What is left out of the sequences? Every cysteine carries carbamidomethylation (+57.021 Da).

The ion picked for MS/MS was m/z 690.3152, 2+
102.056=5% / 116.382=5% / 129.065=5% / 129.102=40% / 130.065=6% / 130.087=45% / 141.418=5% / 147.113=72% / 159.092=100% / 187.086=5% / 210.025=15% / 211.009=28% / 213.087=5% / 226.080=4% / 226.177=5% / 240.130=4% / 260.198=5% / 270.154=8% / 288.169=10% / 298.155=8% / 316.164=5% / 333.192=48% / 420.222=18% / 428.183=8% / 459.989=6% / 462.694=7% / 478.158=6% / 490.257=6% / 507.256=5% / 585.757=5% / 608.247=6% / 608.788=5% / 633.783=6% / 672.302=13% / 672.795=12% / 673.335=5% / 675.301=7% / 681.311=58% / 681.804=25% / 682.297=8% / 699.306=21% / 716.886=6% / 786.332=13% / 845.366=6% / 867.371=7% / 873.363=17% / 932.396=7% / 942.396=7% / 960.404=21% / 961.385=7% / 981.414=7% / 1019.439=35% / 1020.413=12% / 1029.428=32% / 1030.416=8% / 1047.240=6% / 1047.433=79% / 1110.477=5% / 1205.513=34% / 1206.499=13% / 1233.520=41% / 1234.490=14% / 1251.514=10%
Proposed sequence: [+42.0106]-ARENGESSSSWK [99%]
PTMs: acetylation on the N-terminus
Formula: C56H86N18O23
Error: +3.3 ppm
From protein: Calcium/calmodulin-dependent protein kinase type 1D (CAMK1D, Q8IU85)
Protein's organism: Homo sapiens
Observed mass: 1378.616 Da
Order not shown by the fragments: G5-E6
What each peak is: Imm-E 102.056, y1-18 129.102, y1-17 130.087, y1 147.113, Imm-W 159.092, b2 270.154, y2-17 316.164, y2 333.192, y3 420.222, b8-18^2 428.183, y4 507.256, b11-18^2 608.247, y11^2 633.783, y6 681.311, p-17^2 681.804, b6 699.306, b7 786.332, y8 867.371, b8 873.363, b9-18 942.396, b9 960.404, y9 981.414, a10 1019.439, b10-18 1029.428, b10-17 1030.416, b10 1047.433, y10 1110.477, a11 1205.513, b11 1233.520

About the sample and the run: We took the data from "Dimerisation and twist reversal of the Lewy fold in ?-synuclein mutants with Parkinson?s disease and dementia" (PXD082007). The sample material stems from Homo sapiens. Experimental condition: material: brain; extract: sarkosyl-insoluble fraction; clinical group: Parkinson's disease; method: label-free LC-MS/MS, Q Exactive Plus. Digestion was done with trypsin. The experiment used HCD for fragmentation.